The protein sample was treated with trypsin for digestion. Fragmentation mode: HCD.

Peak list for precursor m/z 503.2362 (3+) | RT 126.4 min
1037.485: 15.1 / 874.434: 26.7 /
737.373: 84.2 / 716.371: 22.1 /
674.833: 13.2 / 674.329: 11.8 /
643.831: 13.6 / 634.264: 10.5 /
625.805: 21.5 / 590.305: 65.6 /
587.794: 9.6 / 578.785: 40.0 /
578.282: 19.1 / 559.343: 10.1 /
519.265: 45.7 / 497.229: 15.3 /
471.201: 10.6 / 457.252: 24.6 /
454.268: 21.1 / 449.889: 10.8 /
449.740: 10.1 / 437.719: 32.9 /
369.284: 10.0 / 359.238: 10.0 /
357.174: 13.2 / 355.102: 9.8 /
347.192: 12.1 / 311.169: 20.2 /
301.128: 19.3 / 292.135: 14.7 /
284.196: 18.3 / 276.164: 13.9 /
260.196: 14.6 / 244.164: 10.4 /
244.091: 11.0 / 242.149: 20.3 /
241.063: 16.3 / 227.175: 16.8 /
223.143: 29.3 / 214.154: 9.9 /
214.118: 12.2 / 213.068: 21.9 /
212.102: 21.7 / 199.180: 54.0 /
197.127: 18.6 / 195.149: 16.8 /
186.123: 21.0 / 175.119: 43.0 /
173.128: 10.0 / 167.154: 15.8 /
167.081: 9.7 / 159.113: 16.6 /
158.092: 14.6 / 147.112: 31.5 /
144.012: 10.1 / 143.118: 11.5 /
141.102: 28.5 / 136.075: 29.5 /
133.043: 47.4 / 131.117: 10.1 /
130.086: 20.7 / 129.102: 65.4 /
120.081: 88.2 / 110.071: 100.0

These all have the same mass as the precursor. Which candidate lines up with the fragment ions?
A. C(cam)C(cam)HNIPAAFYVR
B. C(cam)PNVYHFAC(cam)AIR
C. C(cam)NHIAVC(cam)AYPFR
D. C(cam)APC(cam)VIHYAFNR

Pick B, C(cam)PNVYHFAC(cam)AIR. Totals of matched b and y ions: 2 for A, 12 for B, 2 for C and 2 for D.

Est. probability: 0.99
Explained peaks: immonium H at 110.071 | immonium F at 120.081 | a1 at 133.043 | immonium Y at 136.075 | y1-NH3 at 158.092 | y1 at 175.119 | internal NV-CO at 186.123 | internal PN at 212.102 | internal NV at 214.118 | internal YH at 301.128 | internal PNV at 311.169 | b3-NH3 at 355.102 | y3 at 359.238 | y7++ at 437.719 | y11+++ at 449.889 | b4 at 471.201 | precursor-H2O+++ at 497.229 | y4 at 519.265 | y5 at 590.305 | y10++ at 625.805 | b5 at 634.264 | y11++ at 674.329 | y11++ 13C at 674.833 | y6 at 737.373 | y7 at 874.434 | y8 at 1037.485